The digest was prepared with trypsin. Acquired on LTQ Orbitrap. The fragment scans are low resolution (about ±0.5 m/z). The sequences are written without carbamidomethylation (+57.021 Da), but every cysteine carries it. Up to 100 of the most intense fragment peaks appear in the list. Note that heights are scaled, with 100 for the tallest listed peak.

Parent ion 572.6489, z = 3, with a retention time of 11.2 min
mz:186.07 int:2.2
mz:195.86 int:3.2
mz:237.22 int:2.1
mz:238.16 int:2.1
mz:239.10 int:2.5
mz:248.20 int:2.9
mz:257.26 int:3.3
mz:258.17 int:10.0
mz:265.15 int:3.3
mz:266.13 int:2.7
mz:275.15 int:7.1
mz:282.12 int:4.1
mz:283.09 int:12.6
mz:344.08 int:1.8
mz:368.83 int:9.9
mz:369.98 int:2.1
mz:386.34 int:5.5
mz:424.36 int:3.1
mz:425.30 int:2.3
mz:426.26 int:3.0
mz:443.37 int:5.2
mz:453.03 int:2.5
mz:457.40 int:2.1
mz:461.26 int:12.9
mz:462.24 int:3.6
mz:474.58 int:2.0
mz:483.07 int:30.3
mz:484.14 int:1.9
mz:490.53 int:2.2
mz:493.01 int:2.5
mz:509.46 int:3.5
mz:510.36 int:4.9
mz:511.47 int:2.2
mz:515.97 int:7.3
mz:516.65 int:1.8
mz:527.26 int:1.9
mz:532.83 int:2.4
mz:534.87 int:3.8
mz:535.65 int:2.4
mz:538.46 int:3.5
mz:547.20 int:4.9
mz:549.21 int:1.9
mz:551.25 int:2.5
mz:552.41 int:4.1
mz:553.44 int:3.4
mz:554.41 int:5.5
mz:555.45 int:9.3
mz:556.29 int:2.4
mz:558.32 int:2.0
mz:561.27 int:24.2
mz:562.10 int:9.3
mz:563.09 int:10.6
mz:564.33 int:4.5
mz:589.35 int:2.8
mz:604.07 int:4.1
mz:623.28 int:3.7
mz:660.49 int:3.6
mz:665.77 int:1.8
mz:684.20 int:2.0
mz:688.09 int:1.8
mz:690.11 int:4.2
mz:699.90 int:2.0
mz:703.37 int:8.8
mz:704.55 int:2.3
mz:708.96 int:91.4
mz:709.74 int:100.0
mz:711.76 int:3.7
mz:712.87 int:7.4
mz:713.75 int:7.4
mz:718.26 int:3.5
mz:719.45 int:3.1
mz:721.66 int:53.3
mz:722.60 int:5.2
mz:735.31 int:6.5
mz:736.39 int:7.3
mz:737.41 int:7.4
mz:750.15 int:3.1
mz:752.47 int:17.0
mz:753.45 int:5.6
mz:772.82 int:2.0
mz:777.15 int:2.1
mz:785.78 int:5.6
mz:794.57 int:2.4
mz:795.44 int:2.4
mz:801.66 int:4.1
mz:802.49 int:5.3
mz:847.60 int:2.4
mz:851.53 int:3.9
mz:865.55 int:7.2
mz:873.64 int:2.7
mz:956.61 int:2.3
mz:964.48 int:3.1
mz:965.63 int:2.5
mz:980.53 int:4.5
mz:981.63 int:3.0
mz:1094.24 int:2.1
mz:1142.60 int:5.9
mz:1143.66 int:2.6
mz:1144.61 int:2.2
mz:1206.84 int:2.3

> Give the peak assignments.
708.96	y12++
721.66	b13++
483.07	y8++
752.47	b7+
461.26	y4+
283.09	b3-NH3+
258.17	y2-NH3+
368.83	y6++
555.45	b10-H2O++
736.39	y6+
865.55	y7+
275.15	y2+
753.45	b7+ M+1
510.36	b5+
980.53	b9+
851.53	b8+
462.24	y4+ M+1
660.49	y11++
964.48	y8+
981.63	b9+ M+1
426.26	b8++
589.35	y5+
511.47	b5+ M+1

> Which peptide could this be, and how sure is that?
NGKPIIEVEFKGEQK, 99%

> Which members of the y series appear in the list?
y2, y4, y5, y6, y7, y8, y11 and y12.

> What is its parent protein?
Heat shock protein 70 (LEL_06357, A0A168GMA8, Akanthomyces lecanii), residues 100 to 114.

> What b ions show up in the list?
b5, b7, b8, b9 and b13.

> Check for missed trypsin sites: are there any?
The peptide has 1, after K11.